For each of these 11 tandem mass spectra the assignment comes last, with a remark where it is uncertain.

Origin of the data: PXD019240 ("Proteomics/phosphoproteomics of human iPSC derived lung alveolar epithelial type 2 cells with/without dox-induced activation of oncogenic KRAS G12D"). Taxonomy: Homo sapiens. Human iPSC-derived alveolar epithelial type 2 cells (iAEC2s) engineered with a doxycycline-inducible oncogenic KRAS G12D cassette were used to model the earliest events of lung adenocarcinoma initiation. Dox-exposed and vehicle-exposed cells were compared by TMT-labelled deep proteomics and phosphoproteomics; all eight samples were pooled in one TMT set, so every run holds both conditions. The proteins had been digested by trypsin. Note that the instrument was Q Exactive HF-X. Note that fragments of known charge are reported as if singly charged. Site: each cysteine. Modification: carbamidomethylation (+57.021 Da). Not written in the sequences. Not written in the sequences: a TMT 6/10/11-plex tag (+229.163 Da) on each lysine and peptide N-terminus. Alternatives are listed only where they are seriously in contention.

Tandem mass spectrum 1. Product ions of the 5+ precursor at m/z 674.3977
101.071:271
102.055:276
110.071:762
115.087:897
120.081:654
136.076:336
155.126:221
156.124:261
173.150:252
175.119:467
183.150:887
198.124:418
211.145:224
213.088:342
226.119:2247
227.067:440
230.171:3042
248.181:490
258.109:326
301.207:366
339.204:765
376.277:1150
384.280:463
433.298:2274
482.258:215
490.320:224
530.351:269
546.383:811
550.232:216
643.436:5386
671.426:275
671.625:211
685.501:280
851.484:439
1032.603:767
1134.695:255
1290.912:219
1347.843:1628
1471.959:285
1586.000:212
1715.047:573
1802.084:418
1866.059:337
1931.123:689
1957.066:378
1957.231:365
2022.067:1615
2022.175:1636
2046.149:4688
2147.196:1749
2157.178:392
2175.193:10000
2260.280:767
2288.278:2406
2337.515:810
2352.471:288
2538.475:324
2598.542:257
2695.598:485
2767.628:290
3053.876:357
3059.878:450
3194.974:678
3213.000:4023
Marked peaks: y1 +K = 376.277, y2 +G = 433.298, y3 +I = 546.383, y4 +P = 643.436, b8 = 1471.959, b9 +N = 1586.000, b10 +E = 1715.047, b11 +S = 1802.084, b12 +E = 1931.123, b13 +D = 2046.149, b14 +E = 2175.193, b15 +I = 2288.278, b14-H2O = 2157.178, a14 = 2147.196, a15 = 2260.280, IP-CO internal = 183.150, PQ-CO internal = 198.124, IP internal = 211.145, PQ internal = 226.119, IPQ internal = 339.204, KAT internal = 530.351, imm. Q = 101.071, imm. E = 102.055, cleaved tag = 230.171
Proposed sequence: GKAQVKATNESEDEIPQLVPIGK (near certain)

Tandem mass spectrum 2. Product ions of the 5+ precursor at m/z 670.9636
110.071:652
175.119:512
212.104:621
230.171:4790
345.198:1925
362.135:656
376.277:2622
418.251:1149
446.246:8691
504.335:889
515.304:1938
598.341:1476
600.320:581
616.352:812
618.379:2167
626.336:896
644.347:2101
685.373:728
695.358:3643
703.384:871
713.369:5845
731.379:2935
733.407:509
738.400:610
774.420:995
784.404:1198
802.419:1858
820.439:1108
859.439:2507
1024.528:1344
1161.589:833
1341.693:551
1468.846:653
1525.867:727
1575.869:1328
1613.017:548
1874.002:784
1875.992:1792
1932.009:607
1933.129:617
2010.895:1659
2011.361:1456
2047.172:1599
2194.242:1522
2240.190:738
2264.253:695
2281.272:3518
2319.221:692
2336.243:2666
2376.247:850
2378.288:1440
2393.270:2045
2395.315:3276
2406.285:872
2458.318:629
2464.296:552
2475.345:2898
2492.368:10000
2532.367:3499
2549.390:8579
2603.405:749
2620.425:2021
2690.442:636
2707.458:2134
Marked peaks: y1 +K = 376.277, y2 +Q = 504.335, y3 +N = 618.379, y4 +D = 733.407, y5 +S = 820.439, y7 +GF = 1024.528, y8 +H = 1161.589, y10 +GK = 1575.869, y11 +K = 1933.129, y12 +N = 2047.172, y13 +F = 2194.242, y14 +S = 2281.272, y15 +N = 2395.315, y16 +P = 2492.368, y17 +G = 2549.390, y18 +A = 2620.425, y19 +S = 2707.458, b1 +D = 345.198, b2 +T = 446.246, b4 +PT = 644.347, b5 +S = 731.379, b6 +A = 802.419, b7 +G = 859.439, y14-NH3 = 2264.253, y15-NH3 = 2378.288, y16-NH3 = 2475.345, y17-NH3 = 2532.367, y18-NH3 = 2603.405, y19-NH3 = 2690.442, b4-H2O = 626.336, b5-H2O = 713.369, b6-H2O = 784.404, a2 = 418.251, a3 = 515.304, a4 = 616.352, a5 = 703.384, a6 = 774.420, PN internal = 212.104, imm. H = 110.071, cleaved tag = 230.171
Proposed sequence: DTPTSAGPNSFNKGKHGFSDNQK (near certain)

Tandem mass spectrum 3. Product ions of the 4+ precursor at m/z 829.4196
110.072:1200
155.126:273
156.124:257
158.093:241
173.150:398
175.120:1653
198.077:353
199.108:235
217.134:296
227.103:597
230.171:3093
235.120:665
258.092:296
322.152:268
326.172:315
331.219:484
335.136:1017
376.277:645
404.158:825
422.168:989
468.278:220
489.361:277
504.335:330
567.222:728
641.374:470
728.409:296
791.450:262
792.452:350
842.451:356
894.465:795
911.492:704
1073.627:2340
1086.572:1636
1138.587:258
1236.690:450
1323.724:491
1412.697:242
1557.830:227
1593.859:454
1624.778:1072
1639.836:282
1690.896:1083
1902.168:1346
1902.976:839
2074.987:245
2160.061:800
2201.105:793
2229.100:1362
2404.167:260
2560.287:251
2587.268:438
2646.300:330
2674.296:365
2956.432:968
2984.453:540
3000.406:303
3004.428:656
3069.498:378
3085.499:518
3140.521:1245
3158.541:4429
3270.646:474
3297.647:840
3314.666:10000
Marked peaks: y1 +R = 175.120, y6 = 641.374, y7 +S = 728.409, y8 +N = 842.451, y10 +PF = 1086.572, y13 +CSK = 1690.896, y15 +PD = 1902.976, y17 +PC = 2160.061, y19 +PF = 2404.167, y20 +R = 2560.287, y24 = 2984.453, b1 +T = 331.219, b2 +H = 468.278, b6 = 911.492, b10 = 1412.697, b12 +PD = 1624.778, b15 +CSK = 2229.100, b18 +PFN = 2587.268, b19 +S = 2674.296, b22 +PAN = 2956.432, b23 +L = 3069.498, y1-NH3 = 158.093, b6-NH3 = 894.465, b8-NH3 = 1138.587, a15 = 2201.105, a19 = 2646.300, parent = 3314.666, imm. H = 110.072, cleaved tag = 230.171
Proposed sequence: THTGERPFPCPDCSKPFNSPANLAR (near certain)

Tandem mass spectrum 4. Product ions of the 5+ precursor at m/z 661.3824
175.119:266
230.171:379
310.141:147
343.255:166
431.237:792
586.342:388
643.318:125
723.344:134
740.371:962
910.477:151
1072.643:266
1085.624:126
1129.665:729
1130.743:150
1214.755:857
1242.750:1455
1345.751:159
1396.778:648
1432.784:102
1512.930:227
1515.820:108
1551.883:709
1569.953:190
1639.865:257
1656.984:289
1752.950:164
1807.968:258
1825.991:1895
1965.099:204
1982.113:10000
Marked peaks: y1 +R = 175.119, y6 = 1130.743, y10 = 1512.930, y11 +G = 1569.953, y12 +S = 1656.984, b9 = 1345.751, b10 +S = 1432.784, b11-H2O = 1515.820, cleaved tag = 230.171
Proposed sequence: VKEGNGTSNSTLSGPGLDSKPGKR (very likely)

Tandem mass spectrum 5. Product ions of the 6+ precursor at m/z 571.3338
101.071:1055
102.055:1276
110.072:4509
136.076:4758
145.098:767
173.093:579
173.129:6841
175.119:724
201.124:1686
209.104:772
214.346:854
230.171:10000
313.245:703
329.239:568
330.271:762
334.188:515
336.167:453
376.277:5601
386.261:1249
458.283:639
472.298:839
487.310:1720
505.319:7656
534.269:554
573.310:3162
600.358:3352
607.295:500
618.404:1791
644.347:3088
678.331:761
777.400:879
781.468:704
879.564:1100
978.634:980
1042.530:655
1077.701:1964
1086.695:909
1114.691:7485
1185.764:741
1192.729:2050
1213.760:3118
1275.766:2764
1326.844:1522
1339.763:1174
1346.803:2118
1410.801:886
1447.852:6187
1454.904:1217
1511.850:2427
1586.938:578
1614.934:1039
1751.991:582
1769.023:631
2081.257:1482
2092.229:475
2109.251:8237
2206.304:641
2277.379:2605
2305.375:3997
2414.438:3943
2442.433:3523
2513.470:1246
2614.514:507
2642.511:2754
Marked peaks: y1 +K = 376.277, y2 +E = 505.319, y3 +L = 618.404, y4 +Y = 781.468, b1 +V = 329.239, b2 +E = 458.283, b3 +D = 573.310, b4 +A = 644.347, b6 +IK = 1114.691, b7 +V = 1213.760, b8 +L = 1326.844, b9 +Q = 1454.904, b10 +C = 1614.934, b11 +H = 1751.991, b12 +K = 2109.251, b13 +P = 2206.304, b14 +V = 2305.375, b15 +H = 2442.433, b16 +A = 2513.470, b17 +E = 2642.511, y2-H2O = 487.310, b12-NH3 = 2092.229, a6 = 1086.695, a7 = 1185.764, a10 = 1586.938, a12 = 2081.257, a14 = 2277.379, a15 = 2414.438, a17 = 2614.514, HA internal = 209.104, PVH internal = 334.188, PVHAE internal = 534.269, imm. Q = 101.071, imm. E = 102.055, imm. H = 110.072, imm. Y = 136.076, cleaved tag = 230.171
Proposed sequence: VEDAIKVLQCHKPVHAEYLEK (near certain)

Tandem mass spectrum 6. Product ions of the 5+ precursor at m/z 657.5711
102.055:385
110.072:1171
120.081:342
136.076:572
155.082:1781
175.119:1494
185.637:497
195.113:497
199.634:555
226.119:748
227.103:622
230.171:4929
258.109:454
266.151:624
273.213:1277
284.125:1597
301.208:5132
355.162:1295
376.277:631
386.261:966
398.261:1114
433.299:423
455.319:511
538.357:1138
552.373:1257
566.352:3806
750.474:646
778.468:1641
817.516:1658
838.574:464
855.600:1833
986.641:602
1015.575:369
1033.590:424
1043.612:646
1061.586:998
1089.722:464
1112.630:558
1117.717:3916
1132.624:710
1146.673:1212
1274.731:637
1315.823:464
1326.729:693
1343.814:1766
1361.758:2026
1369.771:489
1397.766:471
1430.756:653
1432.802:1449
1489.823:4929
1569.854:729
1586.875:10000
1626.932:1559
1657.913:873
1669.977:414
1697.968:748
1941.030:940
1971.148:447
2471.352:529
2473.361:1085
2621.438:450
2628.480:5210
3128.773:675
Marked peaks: y1 +R = 175.119, y5 = 855.600, y6 +M = 986.641, y7 +C = 1146.673, y8 +Q = 1274.731, y9 +S = 1361.758, y10 +A = 1432.802, y11 +G = 1489.823, y12 +P = 1586.875, y13 +A = 1657.913, y16 +PGE = 1941.030, y20 = 2621.438, b1 +A = 301.208, b2 +P = 398.261, b4 +PA = 566.352, b7 +PPK = 1117.717, b9 +PE = 1343.814, b12 +PGE = 1626.932, b13 +A = 1697.968, y5-NH3 = 838.574, y12-NH3 = 1569.854, a1 = 273.213, a4 = 538.357, a7 = 1089.722, a9 = 1315.823, a13 = 1669.977, PG internal = 155.082, PP internal = 195.113, APG internal = 226.119, PE internal = 227.103, GEA internal = 258.109, PPA internal = 266.151, EPG internal = 284.125, PGEA internal = 355.162, PK internal = 455.319, PPK internal = 552.373, PPKPE internal = 778.468, PPAPPK internal = 817.516, imm. E = 102.055, cleaved tag = 230.171
Proposed sequence: APPAPPKPEPGEAPGASQCMPLKLR (near certain)

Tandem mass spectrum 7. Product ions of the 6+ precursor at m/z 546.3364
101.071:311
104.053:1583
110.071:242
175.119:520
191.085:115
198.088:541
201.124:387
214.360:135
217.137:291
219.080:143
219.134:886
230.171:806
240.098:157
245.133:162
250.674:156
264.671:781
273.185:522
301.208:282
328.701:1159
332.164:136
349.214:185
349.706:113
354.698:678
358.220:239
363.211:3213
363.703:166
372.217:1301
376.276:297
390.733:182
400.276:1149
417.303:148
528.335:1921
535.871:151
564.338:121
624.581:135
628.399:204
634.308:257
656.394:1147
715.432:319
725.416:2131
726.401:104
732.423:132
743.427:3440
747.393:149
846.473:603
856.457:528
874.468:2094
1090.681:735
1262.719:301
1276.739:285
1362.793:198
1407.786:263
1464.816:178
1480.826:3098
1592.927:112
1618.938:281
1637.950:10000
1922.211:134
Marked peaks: nothing assigned
Proposed sequence: not identified

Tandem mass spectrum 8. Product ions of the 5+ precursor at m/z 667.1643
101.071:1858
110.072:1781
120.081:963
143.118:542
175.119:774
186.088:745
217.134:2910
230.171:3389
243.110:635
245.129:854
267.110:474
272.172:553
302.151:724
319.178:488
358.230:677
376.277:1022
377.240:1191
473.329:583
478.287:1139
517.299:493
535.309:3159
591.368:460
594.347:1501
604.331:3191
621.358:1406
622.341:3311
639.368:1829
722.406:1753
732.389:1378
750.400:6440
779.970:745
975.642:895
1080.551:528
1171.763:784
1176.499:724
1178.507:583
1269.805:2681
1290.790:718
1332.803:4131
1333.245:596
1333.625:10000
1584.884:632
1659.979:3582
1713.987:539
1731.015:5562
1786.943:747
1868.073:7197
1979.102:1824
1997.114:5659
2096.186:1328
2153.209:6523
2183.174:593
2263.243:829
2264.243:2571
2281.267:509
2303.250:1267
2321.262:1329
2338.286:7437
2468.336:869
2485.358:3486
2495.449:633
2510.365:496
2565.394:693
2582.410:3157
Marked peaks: y1 +R = 175.119, y2 +P = 272.172, y9^2 = 779.970, y10 +T = 1659.979, y11 +A = 1731.015, y12 +H = 1868.073, y13 +E = 1997.114, y14 +V = 2096.186, y15 +G = 2153.209, y16 +Q = 2281.267, y17 +G = 2338.286, y18 +F = 2485.358, y19 +P = 2582.410, b1 +F = 377.240, b2 +T = 478.287, b3 +G = 535.309, b4 +S = 622.341, b5 +Q = 750.400, y11-NH3 = 1713.987, y13-H2O = 1979.102, y16-H2O = 2263.243, y16-NH3 = 2264.243, y17-NH3 = 2321.262, y18-NH3 = 2468.336, y19-NH3 = 2565.394, b3-H2O = 517.299, b4-H2O = 604.331, b5-H2O = 732.389, a4 = 594.347, a5 = 722.406, GQ internal = 186.088, PF-CO internal = 217.134, GQG internal = 243.110, PF internal = 245.129, EH internal = 267.110, PFG internal = 302.151, imm. Q = 101.071, imm. H = 110.072, imm. F = 120.081, cleaved tag = 230.171
Proposed sequence: FTGSQPFGQGVEHATANKQVCKPR (near certain)

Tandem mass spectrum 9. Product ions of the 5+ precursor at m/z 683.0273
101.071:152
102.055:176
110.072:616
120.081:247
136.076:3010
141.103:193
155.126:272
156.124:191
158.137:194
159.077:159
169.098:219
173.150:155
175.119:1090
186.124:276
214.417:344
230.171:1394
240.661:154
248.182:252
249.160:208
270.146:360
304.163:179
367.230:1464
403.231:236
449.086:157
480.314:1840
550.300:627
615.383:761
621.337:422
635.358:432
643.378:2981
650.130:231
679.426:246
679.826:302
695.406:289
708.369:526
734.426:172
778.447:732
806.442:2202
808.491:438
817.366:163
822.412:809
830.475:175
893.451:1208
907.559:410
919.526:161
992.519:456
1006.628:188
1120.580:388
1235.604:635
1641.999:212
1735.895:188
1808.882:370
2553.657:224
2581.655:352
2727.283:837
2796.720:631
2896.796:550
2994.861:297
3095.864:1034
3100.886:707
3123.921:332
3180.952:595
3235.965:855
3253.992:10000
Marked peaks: nothing assigned
Proposed sequence: unassigned

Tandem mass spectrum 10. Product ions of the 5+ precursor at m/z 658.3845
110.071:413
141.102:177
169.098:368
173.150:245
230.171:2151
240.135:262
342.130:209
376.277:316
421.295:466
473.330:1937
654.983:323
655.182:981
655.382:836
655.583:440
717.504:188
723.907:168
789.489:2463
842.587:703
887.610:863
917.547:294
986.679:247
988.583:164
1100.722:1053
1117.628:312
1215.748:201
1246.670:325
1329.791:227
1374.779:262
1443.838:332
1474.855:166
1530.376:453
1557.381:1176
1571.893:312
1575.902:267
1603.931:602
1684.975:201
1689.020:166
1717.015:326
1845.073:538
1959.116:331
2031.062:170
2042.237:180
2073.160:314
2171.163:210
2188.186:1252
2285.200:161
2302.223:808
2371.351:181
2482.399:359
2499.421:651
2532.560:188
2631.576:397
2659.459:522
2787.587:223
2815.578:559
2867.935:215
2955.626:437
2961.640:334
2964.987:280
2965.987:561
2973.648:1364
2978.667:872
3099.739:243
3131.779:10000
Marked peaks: y1 +K = 376.277, y2 +P = 473.330, y4 +GK = 887.610, y5 +V = 986.679, y6 +N = 1100.722, y7 +D = 1215.748, y8 +N = 1329.791, y9 +N = 1443.838, y10 +Q = 1571.893, y11 +I = 1684.975, y12 +K = 2042.237, y15 +AEE = 2371.351, y16 +Q = 2499.421, b3 +SKD = 789.489, b4 +Q = 917.547, b5 +A = 988.583, b6 +E = 1117.628, b7 +E = 1246.670, b8 +K = 1603.931, b9 +I = 1717.015, b10 +Q = 1845.073, b11 +N = 1959.116, b12 +N = 2073.160, b13 +D = 2188.186, b14 +N = 2302.223, b17 +VGK = 2815.578, y16-NH3 = 2482.399, b13-NH3 = 2171.163, b14-NH3 = 2285.200, a9 = 1689.020, a17 = 2787.587, parent-NH3^5 = 654.983, cleaved tag = 230.171, parent-NH3^5 M+1 = 655.182, parent-NH3^5 M+2 = 655.382, parent-NH3^5 M+3 = 655.583
Proposed sequence: SKDQAEEKIQNNDNVGKPK (near certain)

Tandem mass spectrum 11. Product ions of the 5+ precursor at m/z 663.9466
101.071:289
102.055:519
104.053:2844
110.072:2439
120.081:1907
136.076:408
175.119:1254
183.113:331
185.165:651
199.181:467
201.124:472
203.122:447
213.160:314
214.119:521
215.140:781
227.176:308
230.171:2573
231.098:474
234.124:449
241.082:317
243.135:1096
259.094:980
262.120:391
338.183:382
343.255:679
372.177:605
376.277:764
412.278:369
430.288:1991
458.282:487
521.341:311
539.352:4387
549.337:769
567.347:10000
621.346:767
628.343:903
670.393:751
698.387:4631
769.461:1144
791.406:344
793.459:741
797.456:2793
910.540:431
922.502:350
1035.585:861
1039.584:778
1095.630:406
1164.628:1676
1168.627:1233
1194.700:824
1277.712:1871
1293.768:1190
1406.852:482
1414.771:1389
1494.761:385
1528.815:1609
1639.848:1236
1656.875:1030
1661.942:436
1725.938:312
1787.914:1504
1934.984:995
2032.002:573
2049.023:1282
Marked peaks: y1 +R = 175.119, y4 +KTC = 793.459, y5 +E = 922.502, y6 +I = 1035.585, y7 +E = 1164.628, y8 +L = 1277.712, y9 +H = 1414.771, y11 +QN = 1656.875, y13 +FM = 1934.984, y14 +N = 2049.023, b1 +I = 343.255, b2 +S = 430.288, b3 +H = 567.347, b4 +M = 698.387, b5 +V = 797.456, b6 +I = 910.540, b7 +E = 1039.584, b8 +E = 1168.627, b11 +VNF = 1528.815, b13 +MQ = 1787.914, y11-NH3 = 1639.848, y14-NH3 = 2032.002, b2-H2O = 412.278, b3-H2O = 549.337, a3 = 539.352, a4 = 670.393, a5 = 769.461, VI-CO internal = 185.165, VI internal = 213.160, VN internal = 214.119, IE-CO internal = 215.140, EE-CO internal = 231.098, NF-CO internal = 234.124, EE-H2O internal = 241.082, IE internal = 243.135, EE internal = 259.094, NF internal = 262.120, IEE internal = 372.177, imm. Q = 101.071, imm. E = 102.055, imm. M = 104.053, imm. H = 110.072, imm. F = 120.081, cleaved tag = 230.171
Proposed sequence: ISHMVIEEVNFMQNHLEIEKTCR (near certain)